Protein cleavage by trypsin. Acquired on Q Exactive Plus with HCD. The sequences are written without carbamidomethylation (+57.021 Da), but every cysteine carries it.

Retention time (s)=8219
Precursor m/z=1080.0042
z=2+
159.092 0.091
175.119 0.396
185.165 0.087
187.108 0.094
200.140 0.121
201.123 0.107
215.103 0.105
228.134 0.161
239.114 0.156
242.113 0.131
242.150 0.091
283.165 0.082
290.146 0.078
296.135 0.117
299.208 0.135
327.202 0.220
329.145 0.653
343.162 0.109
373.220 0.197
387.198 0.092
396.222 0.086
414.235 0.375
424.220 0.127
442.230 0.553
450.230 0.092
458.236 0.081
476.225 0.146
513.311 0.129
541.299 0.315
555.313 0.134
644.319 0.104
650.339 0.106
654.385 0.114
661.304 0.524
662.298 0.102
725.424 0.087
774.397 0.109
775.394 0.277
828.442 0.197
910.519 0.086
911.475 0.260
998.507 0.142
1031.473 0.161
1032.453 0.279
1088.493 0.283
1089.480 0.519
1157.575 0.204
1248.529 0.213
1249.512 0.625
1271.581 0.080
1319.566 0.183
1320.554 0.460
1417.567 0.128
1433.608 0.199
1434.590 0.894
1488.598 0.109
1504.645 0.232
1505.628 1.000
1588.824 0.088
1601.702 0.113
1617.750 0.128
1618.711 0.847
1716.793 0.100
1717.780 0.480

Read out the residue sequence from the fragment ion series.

Taking the precursor at m/z 1080.0042 with its charge of 2+, we get a neutral mass of 2157.994 Da.

The y-ion series, read from the C-terminus, with a start of 19.018 (water plus a proton):
y1 175.119: +156.101 = R
y2 290.146: +115.027 = D
y3 476.225: +186.079 = W
y5 661.304: +185.079 = a gap that may be A + N, or G + Q (this step gives no order)
y6 774.397: +113.093 = L/I
y8 1031.473: +257.076 = a gap that may be C(+57.02) + P (this step gives no order)
y9 1088.493: +57.020 = G
y10 1248.529: +160.036 = C(+57.02)
y11 1319.566: +71.037 = A
y12 1434.590: +115.024 = possibly D
y13 1505.628: +71.038 = A
y14 1618.711: +113.083 = L/I
y15 1717.780: +99.069 = V
Going from the last y ion to the whole peptide (MH+): 441.22 = a gap that this step does not resolve

In the b series, reading runs from the N-terminus and begins at a proton (1.007):
b2 215.103: +214.096 = a gap that may be D + V (this step gives no order)
b(n) 329.145: +114.042 = possibly N, or G + G
b(n) 442.230: +113.085 = L/I
b(n) 541.299: +99.069 = V
b(n) 654.385: +113.086 = L/I
b(n) 725.424: +71.039 = A

Putting the steps together: (214.096 Da)(114.042 Da)LVLA(115.024 Da)ACG(257.076 Da)L(185.079 Da)WDR. This is not a full sequence. Read L as L or I.

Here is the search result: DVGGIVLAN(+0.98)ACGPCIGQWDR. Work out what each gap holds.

Gap 214.096 -> DV (214.095)
Gap 114.042 -> GG (114.043)
Gap 115.024 -> N(+0.98) (115.027)
Gap 257.076 -> PC(+57.02) (257.083)
Gap 185.079 -> GQ (185.080)
Calculated mass 2157.994 Da; observed 2157.994 Da.

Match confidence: good
Assignments: 175.119 is y1 | 290.146 is y2 | 476.225 is y3 | 661.304 is y5 | 774.397 is y6 | 1031.473 is y8 | 1088.493 is y9 | 1248.529 is y10 | 1319.566 is y11 | 1434.590 is y12 | 1505.628 is y13 | 1618.711 is y14 | 1717.780 is y15 | 215.103 is b2 | 329.145 is b4 | 442.230 is b5 | 541.299 is b6 | 654.385 is b7 | 725.424 is b8 | 1417.567 is y12-NH3 | 1488.598 is y13-NH3 | 424.220 is b5-H2O | 187.108 is a2 | 414.235 is a5 | 228.134 is int(GGI) | 327.202 is int(VGGI) | 159.092 is imm W